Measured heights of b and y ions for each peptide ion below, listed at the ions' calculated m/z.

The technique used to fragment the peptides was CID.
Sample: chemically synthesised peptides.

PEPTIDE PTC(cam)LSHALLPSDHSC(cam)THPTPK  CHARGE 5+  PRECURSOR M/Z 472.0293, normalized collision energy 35
<pre>
	147.1128 → 4 (y(1))
	173.1103 → 2 (y(3)^2)
	199.1077 → 18 (b(2))
	221.6366 → 25 (y(4)^2)
	227.4624 → 7 (y(6)^3)
	244.1656 → 12 (y(2))
	290.1661 → 2 (y(5)^2)
	340.6899 → 7 (y(6)^2)
	345.2133 → 4 (y(3))
	348.6603 → 43 (b(6)^2)
	355.5029 → 36 (y(9)^3)
	359.1384 → 6 (b(3))
	384.1789 → 36 (b(7)^2)
	393.8452 → 8 (y(10)^3)
	420.7053 → 8 (y(7)^2)
	440.7209 → 26 (b(8)^2)
	442.2660 → 18 (y(4))
	455.2068 → 74 (y(12)^3)
	477.2346 → 2 (b(13)^3)
	492.9015 → 19 (y(13)^3)
	497.2629 → 16 (b(9)^2)
	530.5962 → 3 (y(14)^3)
	532.7507 → 13 (y(9)^2)
	554.2753 → 15 (y(15)^3)
	559.2545 → 6 (b(5))
	559.5888 → 6 (b(15)^3)
	579.3250 → 4 (y(5))
	589.3054 → 3 (b(11)^2)
	590.2642 → 8 (y(10)^2)
	638.9577 → 21 (b(17)^3)
	646.8188 → 8 (b(12)^2)
	666.6669 → 13 (y(18)^3)
	671.3086 → 2 (b(18)^3)
	680.3726 → 4 (y(6))
	682.3066 → 100 (y(12)^2)
	696.3134 → 4 (b(6))
	704.9911 → 5 (b(19)^3)
	715.3483 → 4 (b(13)^2)
	738.8486 → 17 (y(13)^2)
	767.3505 → 4 (b(7))
	795.3907 → 8 (y(14)^2)
	830.9092 → 5 (y(15)^2)
	840.4033 → 1 (y(7))
	880.4346 → 9 (b(8))
	889.4034 → 2 (b(16)^2)
	927.4353 → 2 (y(8))
	957.9329 → 1 (b(17)^2)
	993.5186 → 8 (b(9))
	1006.4593 → 1 (b(18)^2)
	1064.4941 → 1 (y(9))
	1179.5211 → 1 (y(10))
</pre>

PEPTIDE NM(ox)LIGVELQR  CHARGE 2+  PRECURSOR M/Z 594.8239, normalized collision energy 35
<pre>
	175.1190 → 2 (y(1))
	262.0856 → 24 (b(2))
	303.1775 → 4 (y(2))
	322.6899 → 1 (y(5)^2)
	351.2007 → 1 (y(6)^2)
	375.1697 → 35 (b(3))
	416.2616 → 8 (y(3))
	464.2847 → 1 (y(8)^2)
	488.2537 → 37 (b(4))
	537.8024 → 4 (y(9)^2)
	545.2752 → 42 (b(5))
	545.3042 → 42 (y(4))
	644.3436 → 23 (b(6))
	644.3726 → 23 (y(5))
	701.3940 → 100 (y(6))
	773.3862 → 4 (b(7))
	814.4781 → 39 (y(7))
	886.4703 → 4 (b(8))
	927.5622 → 32 (y(8))
	1014.5289 → 4 (b(9))
	1074.5975 → 1 (y(9))
</pre>

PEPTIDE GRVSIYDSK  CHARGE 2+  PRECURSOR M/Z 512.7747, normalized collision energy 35
<pre>
	147.1128 → 1 (y(1))
	214.1299 → 1 (b(2))
	234.1448 → 45 (y(2))
	257.1608 → 1 (b(5)^2)
	313.1632 → 1 (y(5)^2)
	313.1983 → 1 (b(3))
	349.1718 → 3 (y(3))
	396.2060 → 1 (b(7)^2)
	400.2303 → 2 (b(4))
	406.2134 → 3 (y(7)^2)
	439.7220 → 2 (b(8)^2)
	484.2640 → 7 (y(8)^2)
	512.2351 → 1 (y(4))
	625.3192 → 1 (y(5))
	676.3777 → 6 (b(6))
	712.3512 → 3 (y(6))
	791.4046 → 100 (b(7))
	811.4196 → 2 (y(7))
	878.4366 → 8 (b(8))
</pre>

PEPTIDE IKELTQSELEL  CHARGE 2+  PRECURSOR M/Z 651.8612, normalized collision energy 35
<pre>
	242.1863 → 5 (b(2))
	261.1445 → 11 (y(2))
	357.2133 → 1 (b(6)^2)
	371.2289 → 9 (b(3))
	374.2286 → 10 (y(3))
	400.7292 → 1 (b(7)^2)
	465.2505 → 3 (b(8)^2)
	484.3130 → 29 (b(4))
	503.2711 → 5 (y(4))
	521.7926 → 16 (b(9)^2)
	585.3607 → 24 (b(5))
	586.3139 → 100 (b(10)^2)
	590.3032 → 22 (y(5))
	595.3192 → 5 (y(10)^2)
	713.4192 → 43 (b(6))
	718.3618 → 17 (y(6))
	800.4512 → 12 (b(7))
	819.4094 → 37 (y(7))
	929.4938 → 39 (b(8))
	932.4935 → 4 (y(8))
	1042.5779 → 86 (b(9))
	1061.5361 → 16 (y(9))
	1171.6205 → 22 (b(10))
	1189.6311 → 2 (y(10))
</pre>

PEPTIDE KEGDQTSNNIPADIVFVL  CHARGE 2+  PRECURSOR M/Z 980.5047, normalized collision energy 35
<pre>
	315.1663 → 1 (b(3))
	378.2387 → 2 (y(3))
	430.1932 → 2 (b(4))
	477.3072 → 1 (y(4))
	544.2543 → 1 (b(10)^2)
	558.2518 → 1 (b(5))
	590.3912 → 1 (y(5))
	628.2993 → 1 (b(12)^2)
	659.2995 → 3 (b(6))
	685.8127 → 1 (b(13)^2)
	705.4182 → 1 (y(6))
	742.3548 → 25 (b(14)^2)
	746.3315 → 2 (b(7))
	776.4553 → 2 (y(7))
	791.8890 → 17 (b(15)^2)
	860.3745 → 3 (b(8))
	865.4232 → 38 (b(16)^2)
	873.5081 → 49 (y(8))
	914.9574 → 100 (b(17)^2)
	974.4174 → 1 (b(9))
	986.5921 → 1 (y(9))
	1087.5015 → 86 (b(10))
	1100.6350 → 1 (y(10))
	1184.5542 → 1 (b(11))
	1214.6780 → 1 (y(11))
	1255.5913 → 3 (b(12))
	1301.7100 → 3 (y(12))
	1370.6183 → 4 (b(13))
	1402.7577 → 1 (y(13))
	1483.7023 → 8 (b(14))
	1530.8163 → 1 (y(14))
	1582.7708 → 11 (b(15))
	1645.8431 → 1 (y(15))
	1702.8646 → 1 (y(16))
	1729.8391 → 1 (b(16))
	1828.9076 → 1 (b(17))
	1831.9072 → 1 (y(17))
</pre>

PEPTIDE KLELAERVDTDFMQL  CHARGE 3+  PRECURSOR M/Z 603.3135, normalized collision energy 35
<pre>
	186.1181 → 1 (b(3)^2)
	242.1863 → 5 (b(2))
	260.1605 → 8 (y(2))
	278.1787 → 1 (b(5)^2)
	371.2289 → 1 (b(3))
	391.2010 → 2 (y(3))
	420.7505 → 1 (b(7)^2)
	470.2847 → 2 (b(8)^2)
	484.3130 → 1 (b(4))
	538.2694 → 8 (y(4))
	555.3501 → 1 (b(5))
	562.7739 → 1 (y(9)^2)
	578.3220 → 4 (b(10)^2)
	627.2952 → 1 (y(10)^2)
	635.8355 → 7 (b(11)^2)
	653.2963 → 1 (y(5))
	684.3926 → 1 (b(6))
	709.3698 → 60 (b(12)^2)
	719.3558 → 1 (y(12)^2)
	754.3440 → 1 (y(6))
	774.8900 → 55 (b(13)^2)
	783.8771 → 7 (y(13)^2)
	838.9193 → 100 (b(14)^2)
	869.3710 → 1 (y(7))
	939.5622 → 1 (b(8))
	968.4393 → 1 (y(8))
	1054.5891 → 1 (b(9))
	1155.6368 → 1 (b(10))
	1253.5830 → 1 (y(10))
	1270.6637 → 1 (b(11))
	1417.7322 → 1 (b(12))
	1548.7727 → 1 (b(13))
</pre>

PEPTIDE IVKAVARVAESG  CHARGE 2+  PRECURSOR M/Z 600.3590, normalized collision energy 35
<pre>
	213.1598 → 3 (b(2))
	292.1139 → 1 (y(3))
	341.2547 → 4 (b(3))
	345.1825 → 1 (y(7)^2)
	363.1510 → 1 (y(4))
	369.7529 → 1 (b(7)^2)
	412.2918 → 14 (b(4))
	419.2871 → 1 (b(8)^2)
	430.2352 → 2 (y(9)^2)
	454.8056 → 4 (b(9)^2)
	462.2195 → 1 (y(5))
	494.2827 → 100 (y(10)^2)
	511.3603 → 8 (b(5))
	519.3269 → 27 (b(10)^2)
	543.8170 → 13 (y(11)^2)
	562.8430 → 19 (b(11)^2)
	582.3973 → 12 (b(6))
	618.3206 → 7 (y(6))
	689.3577 → 26 (y(7))
	738.4985 → 4 (b(7))
	788.4261 → 36 (y(8))
	837.5669 → 6 (b(8))
	859.4632 → 50 (y(9))
	908.6040 → 11 (b(9))
	987.5582 → 17 (y(10))
	1037.6466 → 3 (b(10))
	1086.6266 → 1 (y(11))
</pre>

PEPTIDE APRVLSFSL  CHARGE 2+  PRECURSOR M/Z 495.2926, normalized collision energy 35
<pre>
	169.0972 → 1 (b(2))
	219.1339 → 60 (y(2))
	269.1790 → 1 (b(5)^2)
	312.6950 → 1 (b(6)^2)
	325.1983 → 6 (b(3))
	366.2024 → 14 (y(3))
	386.2292 → 8 (b(7)^2)
	424.2667 → 6 (b(4))
	429.7452 → 89 (b(8)^2)
	453.2344 → 15 (y(4))
	459.7740 → 6 (y(8)^2)
	537.3508 → 51 (b(5))
	566.3184 → 3 (y(5))
	624.3828 → 32 (b(6))
	665.3868 → 5 (y(6))
	771.4512 → 100 (b(7))
	821.4880 → 2 (y(7))
	858.4832 → 45 (b(8))
	918.5407 → 1 (y(8))
</pre>

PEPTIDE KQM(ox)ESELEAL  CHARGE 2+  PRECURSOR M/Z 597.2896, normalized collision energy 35
<pre>
	203.1390 → 7 (y(2))
	257.1608 → 1 (b(2))
	332.1816 → 2 (y(3))
	375.1603 → 1 (b(6)^2)
	404.1962 → 1 (b(3))
	431.7024 → 2 (b(7)^2)
	445.2657 → 3 (y(4))
	496.2237 → 19 (b(8)^2)
	531.7422 → 100 (b(9)^2)
	533.2388 → 4 (b(4))
	574.3083 → 2 (y(5))
	620.2708 → 2 (b(5))
	661.3403 → 2 (y(6))
	749.3134 → 6 (b(6))
	790.3829 → 1 (y(7))
	862.3975 → 10 (b(7))
	937.4183 → 1 (y(8))
	991.4401 → 30 (b(8))
	1062.4772 → 9 (b(9))
	1065.4769 → 1 (y(9))
</pre>

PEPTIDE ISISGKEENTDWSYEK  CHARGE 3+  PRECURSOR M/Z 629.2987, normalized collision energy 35
<pre>
	201.1234 → 6 (b(2))
	276.1554 → 1 (y(2))
	314.2074 → 1 (b(3))
	356.6687 → 1 (y(5)^2)
	401.2395 → 3 (b(4))
	422.7242 → 1 (b(8)^2)
	439.2187 → 1 (y(3))
	458.2609 → 1 (b(5))
	464.7060 → 1 (y(7)^2)
	479.7456 → 2 (b(9)^2)
	521.7274 → 3 (y(8)^2)
	526.2507 → 3 (y(4))
	530.2695 → 3 (b(10)^2)
	586.2487 → 1 (y(9)^2)
	586.3559 → 1 (b(6))
	587.7830 → 8 (b(11)^2)
	650.7700 → 1 (y(10)^2)
	680.8226 → 2 (b(12)^2)
	712.3301 → 6 (y(5))
	715.3985 → 2 (b(7))
	724.3386 → 1 (b(13)^2)
	743.3282 → 24 (y(12)^2)
	786.8442 → 60 (y(13)^2)
	805.8703 → 1 (b(14)^2)
	827.3570 → 5 (y(6))
	843.3863 → 100 (y(14)^2)
	844.4411 → 11 (b(8))
	870.3916 → 2 (b(15)^2)
	886.9023 → 44 (y(15)^2)
	928.4047 → 2 (y(7))
	958.4840 → 1 (b(9))
	1042.4476 → 1 (y(8))
	1059.5317 → 1 (b(10))
	1171.4902 → 1 (y(9))
	1174.5586 → 1 (b(11))
	1300.5328 → 1 (y(10))
</pre>

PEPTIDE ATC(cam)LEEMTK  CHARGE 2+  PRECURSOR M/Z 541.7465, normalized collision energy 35
<pre>
	173.0921 → 6 (b(2))
	248.1605 → 6 (y(2))
	319.1467 → 1 (y(5)^2)
	333.1227 → 8 (b(3))
	379.2010 → 6 (y(3))
	446.2068 → 12 (b(4))
	455.7041 → 100 (y(7)^2)
	506.2279 → 18 (y(8)^2)
	508.2436 → 15 (y(4))
	575.2494 → 6 (b(5))
	637.2861 → 34 (y(5))
	704.2920 → 3 (b(6))
	750.3702 → 36 (y(6))
	835.3325 → 4 (b(7))
	910.4009 → 44 (y(7))
	936.3801 → 6 (b(8))
	1011.4485 → 1 (y(8))
</pre>